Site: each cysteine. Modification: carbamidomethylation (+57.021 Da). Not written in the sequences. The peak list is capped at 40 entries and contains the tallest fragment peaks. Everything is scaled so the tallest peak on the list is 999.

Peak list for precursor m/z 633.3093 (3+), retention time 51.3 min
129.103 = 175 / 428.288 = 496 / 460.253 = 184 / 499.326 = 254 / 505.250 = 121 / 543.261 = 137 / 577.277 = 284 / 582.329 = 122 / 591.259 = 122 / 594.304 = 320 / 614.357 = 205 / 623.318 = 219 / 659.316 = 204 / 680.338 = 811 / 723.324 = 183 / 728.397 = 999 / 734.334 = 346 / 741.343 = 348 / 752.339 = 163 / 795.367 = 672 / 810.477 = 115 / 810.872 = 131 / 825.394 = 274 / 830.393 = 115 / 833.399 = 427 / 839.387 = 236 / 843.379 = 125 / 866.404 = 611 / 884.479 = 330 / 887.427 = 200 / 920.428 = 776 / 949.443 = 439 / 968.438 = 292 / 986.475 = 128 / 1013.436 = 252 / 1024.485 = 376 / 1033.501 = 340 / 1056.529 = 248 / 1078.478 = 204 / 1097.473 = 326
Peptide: QGHTVAM[Oxidation]TGDGVNDAPALK
Conf.: 0.90
Other possibilities: none
Modifications: oxidation on M7
Formula: C78H128N24O29S
Share of listed intensity explained: 33%
Species: Toxoplasma gondii
Residues the ladder does not order: Q1-A6, G9-D10, G11-V12, P16-K19
Marked peaks: 129.103 (y1-H2O+), 428.288 (y4+), 499.326 (y5+), 505.250 (b5-H2O+), 577.277 (b6-NH3+), 594.304 (b6+), 614.357 (y6+), 723.324 (b7-H2O+), 728.397 (y7+), 741.343 (b7+), 810.872 (b17-H2O++), 884.479 (y9+), 1056.529 (y11+)
Likely also present: SKPGAAM[Oxidation]VEM[Oxidation]ADGYAVDR/3 at m/z 633.96, with 460.253 (y4+), 623.318 (y5+), 659.316 (b7+), 680.338 (y6+), 795.367 (y7+), 866.404 (y8+), 887.427 (b9+), 1013.436 (y9+)

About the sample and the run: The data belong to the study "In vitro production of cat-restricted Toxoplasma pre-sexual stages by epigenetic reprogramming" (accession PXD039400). The study covers Homo sapiens and Toxoplasma gondii RH. Recorded for this sample: strain: RH AP2XII-1 mAID / AP2XI-2 mAID; material: infected human foreskin fibroblast cells; genotype: AP2XII-1 and AP2XI-2 conditional double knockdown (auxin-inducible degron); treatment: indole-3-acetic acid (AP2 depletion); time: 48 h; medium: DMEM with 10% fetal bovine serum. The proteins underwent trypsin digestion. Data were collected on Q Exactive HF.